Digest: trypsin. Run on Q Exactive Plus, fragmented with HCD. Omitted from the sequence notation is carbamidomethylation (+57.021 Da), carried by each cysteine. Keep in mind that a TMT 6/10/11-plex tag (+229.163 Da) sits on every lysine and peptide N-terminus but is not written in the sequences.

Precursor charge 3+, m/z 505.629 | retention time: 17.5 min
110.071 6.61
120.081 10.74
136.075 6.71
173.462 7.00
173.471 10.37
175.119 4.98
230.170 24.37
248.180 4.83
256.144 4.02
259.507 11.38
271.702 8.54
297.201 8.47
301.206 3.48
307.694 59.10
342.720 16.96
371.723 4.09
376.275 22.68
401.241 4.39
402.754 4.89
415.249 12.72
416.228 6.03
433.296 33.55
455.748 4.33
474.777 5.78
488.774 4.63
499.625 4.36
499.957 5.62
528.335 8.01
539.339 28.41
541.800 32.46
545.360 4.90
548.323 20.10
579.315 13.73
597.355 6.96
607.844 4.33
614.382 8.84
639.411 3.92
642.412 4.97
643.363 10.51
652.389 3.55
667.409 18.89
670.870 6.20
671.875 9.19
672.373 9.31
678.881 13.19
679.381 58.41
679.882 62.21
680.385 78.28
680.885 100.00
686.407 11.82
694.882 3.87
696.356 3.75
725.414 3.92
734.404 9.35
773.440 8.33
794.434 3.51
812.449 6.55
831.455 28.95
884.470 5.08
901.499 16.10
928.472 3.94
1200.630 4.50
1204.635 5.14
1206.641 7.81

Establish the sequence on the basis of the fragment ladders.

Precursor: m/z 505.629; charge: 3+; neutral mass: 1513.865 Da.

In the y series, reading runs from the C-terminus and begins at water plus a proton (19.018):
y1 376.275: +357.257 = K(+229.16)
y2 433.296: +57.021 = G
y3 548.323: +115.027 = D
y4 734.404: +186.081 = W
y5 831.455: +97.051 = P
Subtracting the last y ion from MH+: 683.42 = unidentified residues

The b series is read from the N-terminus and starts from a proton (1.007):
b1 301.206: +300.199 = A with the terminal +229.16
b2 415.249: +114.043 = N
b3 528.335: +113.086 = L/I

Between the cleavages of b 528.335 and y 831.455, by the precursor mass: 156.09 = R

The peptide that matches is ANLRPWDGK, with a calculated mass of 1513.877 Da. The masses do not tell L from I, so that choice is not read from the ladders.

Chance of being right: 90%
Annotation:
230.170: intact tag
301.206: b1
342.720: b4^2+
376.275: y1
415.249: b2
416.228: y5^2+
433.296: y2
499.625: precursor-18^3+
499.957: precursor-17^3+
528.335: b3
541.800: b7^2+
548.323: y3
607.844: y8^2+
667.409: b4-17
734.404: y4
831.455: y5